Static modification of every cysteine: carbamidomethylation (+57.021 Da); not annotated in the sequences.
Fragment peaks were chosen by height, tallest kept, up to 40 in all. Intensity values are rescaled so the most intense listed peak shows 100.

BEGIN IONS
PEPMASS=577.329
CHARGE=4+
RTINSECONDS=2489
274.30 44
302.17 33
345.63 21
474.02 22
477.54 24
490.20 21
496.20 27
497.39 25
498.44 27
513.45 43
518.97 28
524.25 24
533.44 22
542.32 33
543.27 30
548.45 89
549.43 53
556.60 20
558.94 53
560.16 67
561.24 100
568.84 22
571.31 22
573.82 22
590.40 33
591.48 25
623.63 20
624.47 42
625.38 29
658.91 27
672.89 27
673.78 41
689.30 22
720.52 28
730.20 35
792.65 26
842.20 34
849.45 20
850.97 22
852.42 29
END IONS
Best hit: RLLLQVAGHKDILEGDPYLR, probability 0.90
PTMs: none
Chemical formula: C104H172N30O29
Calculated mass: 2305.2906 Da
Explained intensity: 24%
Residues whose order the peaks leave open: R1-Q5, A7-K10, D11-I12, G15-D16, P17-R20
Marked peaks: 548.45 y4 | 558.94 b10^2+ | 624.47 b5 | 672.89 b12^2+ | 720.52 y6 | 792.65 y14^2+ | 842.20 y15^2+ | 849.45 y7

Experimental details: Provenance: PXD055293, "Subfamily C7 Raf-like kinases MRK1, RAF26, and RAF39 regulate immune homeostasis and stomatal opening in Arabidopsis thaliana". The biological source of the sample is Arabidopsis thaliana. Sample details: extract: anti-GFP immunoprecipitation. Digested with trypsin. For these measurements the instrument was Orbitrap Fusion. Fragment masses are of low resolution, good to about 0.5 m/z.